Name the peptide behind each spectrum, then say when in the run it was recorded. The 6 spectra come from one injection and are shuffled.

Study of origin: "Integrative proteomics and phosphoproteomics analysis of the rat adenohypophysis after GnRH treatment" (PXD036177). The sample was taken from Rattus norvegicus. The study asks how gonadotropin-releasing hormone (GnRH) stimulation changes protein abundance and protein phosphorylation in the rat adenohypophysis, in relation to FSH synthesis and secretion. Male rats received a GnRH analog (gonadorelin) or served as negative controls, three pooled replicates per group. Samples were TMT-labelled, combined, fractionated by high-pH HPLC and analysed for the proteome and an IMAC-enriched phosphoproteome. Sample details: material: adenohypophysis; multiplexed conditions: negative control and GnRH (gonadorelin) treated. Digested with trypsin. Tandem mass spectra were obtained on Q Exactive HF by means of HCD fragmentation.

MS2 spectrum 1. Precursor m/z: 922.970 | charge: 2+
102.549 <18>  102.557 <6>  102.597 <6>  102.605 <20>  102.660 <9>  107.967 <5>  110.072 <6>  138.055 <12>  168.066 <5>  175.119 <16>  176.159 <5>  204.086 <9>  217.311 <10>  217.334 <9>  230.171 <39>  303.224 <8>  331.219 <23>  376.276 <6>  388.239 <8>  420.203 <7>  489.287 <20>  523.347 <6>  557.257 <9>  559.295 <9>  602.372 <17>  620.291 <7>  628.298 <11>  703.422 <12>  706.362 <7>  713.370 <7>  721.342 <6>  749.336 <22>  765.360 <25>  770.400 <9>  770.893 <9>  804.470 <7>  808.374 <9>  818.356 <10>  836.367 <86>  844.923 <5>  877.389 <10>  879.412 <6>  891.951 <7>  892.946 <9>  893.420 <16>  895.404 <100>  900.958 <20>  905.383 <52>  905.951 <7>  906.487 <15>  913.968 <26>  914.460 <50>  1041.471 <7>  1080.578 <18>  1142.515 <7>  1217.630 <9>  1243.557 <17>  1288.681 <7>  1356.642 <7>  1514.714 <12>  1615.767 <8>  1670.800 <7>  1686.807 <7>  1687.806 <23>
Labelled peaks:
immonium H: 110.072
y1: 175.119
whole tag: 230.171
a1: 303.224
b1: 331.219
b2: 388.239
y3: 420.203
b3: 489.287
y4: 557.257
b4: 602.372
y5: 628.298
b5: 703.422
b11++: 713.370
y6: 765.360
b12++: 770.400
b6: 804.470
prec-H2O++: 913.968
prec-NH3++: 914.460
y8: 1041.471
b8: 1080.578
y9: 1142.515
b9: 1217.630
y10: 1243.557
b10: 1288.681
y11: 1356.642
y13: 1514.714
b13: 1670.800
Proposed peptides:
* [TMT6plex]-TGTITTFEHAHNMR: near certain, 99%
Retention time: 23.6 min

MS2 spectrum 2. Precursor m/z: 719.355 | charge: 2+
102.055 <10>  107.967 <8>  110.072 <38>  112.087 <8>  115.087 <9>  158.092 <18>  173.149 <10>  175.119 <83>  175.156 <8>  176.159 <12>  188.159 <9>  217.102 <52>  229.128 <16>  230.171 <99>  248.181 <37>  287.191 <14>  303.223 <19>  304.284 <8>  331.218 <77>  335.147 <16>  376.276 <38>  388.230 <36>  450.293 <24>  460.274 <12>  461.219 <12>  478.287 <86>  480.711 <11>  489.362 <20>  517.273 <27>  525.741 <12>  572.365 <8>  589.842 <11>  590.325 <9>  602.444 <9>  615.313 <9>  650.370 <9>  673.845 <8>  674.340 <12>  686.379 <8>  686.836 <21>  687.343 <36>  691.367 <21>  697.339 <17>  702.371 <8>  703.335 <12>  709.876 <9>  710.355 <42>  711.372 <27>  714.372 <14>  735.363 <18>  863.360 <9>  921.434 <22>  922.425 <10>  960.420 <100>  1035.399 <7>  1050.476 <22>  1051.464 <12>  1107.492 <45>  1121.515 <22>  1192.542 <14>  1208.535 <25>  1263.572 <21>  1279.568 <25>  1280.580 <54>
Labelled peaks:
immonium E: 102.055
immonium R-NH3: 112.087
y1-NH3: 158.092
y1: 175.119
y2-NH3: 229.128
whole tag: 230.171
a1: 303.223
b1: 331.218
y4: 388.230
a2: 450.293
b2-H2O: 460.274
b2: 478.287
y9++: 480.711
y5: 517.273
y7: 703.335
prec-H2O++: 710.355
b4: 735.363
y8: 863.360
b6: 921.434
y9: 960.420
b7: 1050.476
y10: 1107.492
b8: 1121.515
b9: 1192.542
Proposed peptides:
* [TMT6plex]-TFPC[Carbamidomethyl]GEEAAAR: near certain, 99%
Retention time: 23.1 min

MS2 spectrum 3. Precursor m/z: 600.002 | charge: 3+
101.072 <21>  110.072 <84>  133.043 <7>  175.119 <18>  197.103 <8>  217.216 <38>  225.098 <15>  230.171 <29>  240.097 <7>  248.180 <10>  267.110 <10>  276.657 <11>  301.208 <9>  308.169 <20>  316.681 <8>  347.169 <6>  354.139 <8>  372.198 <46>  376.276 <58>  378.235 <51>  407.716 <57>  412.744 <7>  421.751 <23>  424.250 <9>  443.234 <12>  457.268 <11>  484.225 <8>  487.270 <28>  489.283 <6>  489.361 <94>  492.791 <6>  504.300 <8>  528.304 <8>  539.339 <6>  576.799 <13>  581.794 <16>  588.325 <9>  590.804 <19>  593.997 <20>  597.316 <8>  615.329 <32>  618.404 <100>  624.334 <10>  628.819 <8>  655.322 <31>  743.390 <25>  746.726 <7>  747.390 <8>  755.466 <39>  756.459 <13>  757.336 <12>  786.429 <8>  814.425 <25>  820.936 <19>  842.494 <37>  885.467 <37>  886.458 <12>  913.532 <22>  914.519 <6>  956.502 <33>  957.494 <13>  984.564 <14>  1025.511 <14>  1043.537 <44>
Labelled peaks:
immonium Q: 101.072
immonium H: 110.072
int. SH-CO: 197.103
int. SH: 225.098
whole tag: 230.171
int. HE: 267.110
b1: 301.208
int. SHE: 354.139
y1: 376.276
y4++: 378.235
y5-H2O++: 412.744
y5++: 421.751
y6++: 457.268
b3: 487.270
y2: 489.361
y7++: 492.791
y8++: 528.304
b10-H2O++: 581.794
b10++: 590.804
prec-H2O+++: 593.997
b4-H2O: 597.316
b4: 615.329
y3: 618.404
b11++: 655.322
b5: 743.390
y4: 755.466
a6: 786.429
b6: 814.425
y5: 842.494
b7: 885.467
y6: 913.532
b8: 956.502
y7: 984.564
b9: 1043.537
Proposed peptides:
* [TMT6plex]-AGEQQAAASHELK[TMT6plex]: near certain, 99%
Retention time: 18.1 min

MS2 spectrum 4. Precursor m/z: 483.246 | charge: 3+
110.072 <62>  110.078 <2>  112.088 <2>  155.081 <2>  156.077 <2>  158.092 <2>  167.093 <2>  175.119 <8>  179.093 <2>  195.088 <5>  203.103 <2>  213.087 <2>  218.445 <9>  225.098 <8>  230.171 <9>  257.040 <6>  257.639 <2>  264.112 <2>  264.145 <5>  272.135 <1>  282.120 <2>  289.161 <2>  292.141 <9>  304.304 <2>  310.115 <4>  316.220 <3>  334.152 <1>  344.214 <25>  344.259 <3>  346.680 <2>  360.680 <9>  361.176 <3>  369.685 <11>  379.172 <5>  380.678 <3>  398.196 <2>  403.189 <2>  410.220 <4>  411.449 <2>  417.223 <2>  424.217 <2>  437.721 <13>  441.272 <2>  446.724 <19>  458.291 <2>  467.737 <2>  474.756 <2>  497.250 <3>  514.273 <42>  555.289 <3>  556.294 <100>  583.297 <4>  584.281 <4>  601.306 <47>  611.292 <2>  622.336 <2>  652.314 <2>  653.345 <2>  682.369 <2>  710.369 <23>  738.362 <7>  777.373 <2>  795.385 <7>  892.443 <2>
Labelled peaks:
immonium H: 110.072
immonium R-NH3: 112.088
int. PG: 155.081
y1-NH3: 158.092
int. GH-CO: 167.093
y1: 175.119
int. GH: 195.088
int. PD: 213.087
int. HS: 225.098
whole tag: 230.171
y4++: 257.639
int. GHS-H2O: 264.112
y2-NH3: 272.135
int. GHS: 282.120
y2: 289.161
int. PGH: 292.141
a1: 316.220
b1: 344.214
y6-H2O++: 360.680
y6-NH3++: 361.176
y6++: 369.685
int. PGHS: 379.172
y7++: 398.196
y3: 417.223
b6++: 424.217
y8-H2O++: 437.721
b2: 441.272
y8++: 446.724
b7++: 467.737
y4-NH3: 497.250
y4: 514.273
b3: 556.294
y5-H2O: 583.297
y5-NH3: 584.281
y5: 601.306
b4: 653.345
a5: 682.369
b5: 710.369
y6: 738.362
y7-H2O: 777.373
y7: 795.385
y8: 892.443
Proposed peptides:
* [TMT6plex]-NPDPGHSPQNR: near certain, 99%
Retention time: 7.2 min

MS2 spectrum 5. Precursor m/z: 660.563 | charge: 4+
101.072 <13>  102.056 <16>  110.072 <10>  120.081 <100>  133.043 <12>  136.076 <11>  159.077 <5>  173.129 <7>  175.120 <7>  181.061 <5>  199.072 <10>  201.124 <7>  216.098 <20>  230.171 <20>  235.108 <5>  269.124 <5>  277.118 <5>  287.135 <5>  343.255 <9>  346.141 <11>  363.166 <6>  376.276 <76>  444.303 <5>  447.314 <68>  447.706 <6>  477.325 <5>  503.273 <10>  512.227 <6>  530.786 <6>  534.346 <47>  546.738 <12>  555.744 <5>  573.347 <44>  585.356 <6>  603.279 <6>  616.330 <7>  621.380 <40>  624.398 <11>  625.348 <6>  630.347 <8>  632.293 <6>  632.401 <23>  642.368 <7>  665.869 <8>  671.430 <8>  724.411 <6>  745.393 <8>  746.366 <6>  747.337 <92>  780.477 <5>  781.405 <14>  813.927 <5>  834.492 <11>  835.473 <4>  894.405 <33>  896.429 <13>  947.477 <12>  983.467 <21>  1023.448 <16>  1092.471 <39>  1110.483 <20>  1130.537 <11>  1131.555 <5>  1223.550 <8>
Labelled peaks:
immonium Q: 101.072
immonium E: 102.056
immonium F: 120.081
immonium C(cam): 133.043
int. AS: 159.077
int. SL-CO: 173.129
int. SL: 201.124
int. SQ: 216.098
whole tag: 230.171
int. FS: 235.108
int. ASQ-H2O: 269.124
int. FE: 277.118
int. ASQ: 287.135
int. SQF: 363.166
y1: 376.276
y2: 447.314
y3: 534.346
y4: 621.380
b5: 747.337
y5: 781.405
b6: 894.405
y6: 896.429
y7: 983.467
b7: 1023.448
b8-H2O: 1092.471
b8: 1110.483
y8: 1130.537
Proposed peptides:
* [TMT6plex]-SGEEDFESLASQFSDC[Carbamidomethyl]SSAK[TMT6plex]: near certain, 99%
Retention time: 47.2 min

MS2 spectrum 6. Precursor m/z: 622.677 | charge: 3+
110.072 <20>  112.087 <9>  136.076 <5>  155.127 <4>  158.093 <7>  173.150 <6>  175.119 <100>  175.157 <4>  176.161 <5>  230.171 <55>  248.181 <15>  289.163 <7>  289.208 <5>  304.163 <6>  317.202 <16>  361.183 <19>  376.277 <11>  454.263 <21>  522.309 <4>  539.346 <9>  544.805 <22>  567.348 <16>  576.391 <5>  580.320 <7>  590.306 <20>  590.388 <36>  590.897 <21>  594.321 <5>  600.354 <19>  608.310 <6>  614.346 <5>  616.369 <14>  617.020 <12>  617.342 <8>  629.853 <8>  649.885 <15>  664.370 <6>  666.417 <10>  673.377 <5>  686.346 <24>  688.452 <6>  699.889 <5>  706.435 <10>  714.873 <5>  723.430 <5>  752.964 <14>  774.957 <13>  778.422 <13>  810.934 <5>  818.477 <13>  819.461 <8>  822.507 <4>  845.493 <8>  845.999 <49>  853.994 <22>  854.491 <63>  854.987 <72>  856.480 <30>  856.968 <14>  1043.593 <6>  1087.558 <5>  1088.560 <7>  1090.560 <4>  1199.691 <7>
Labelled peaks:
immonium R-NH3: 112.087
y1-NH3: 158.093
y1: 175.119
whole tag: 230.171
b5++: 544.805
b6++: 580.320
y5-H2O: 590.306
y5: 608.310
b7++: 629.853
b8-H2O++: 664.370
b8++: 673.377
y7: 778.422
b10++: 810.934
Proposed peptides:
* [TMT6plex]-EK[TMT6plex]EQDAVSFQAR: near certain, 99%
Probable co-eluting peptide: [TMT6plex]-SHLVGVK[TMT6plex]PVEADR, charge 3, m/z 622.37; its peaks: y3 361.183, b2 454.263, b3 567.348, b4 666.417, y6 686.346, b5 723.430, b6 822.507, y9 1199.691
Retention time: 22.8 min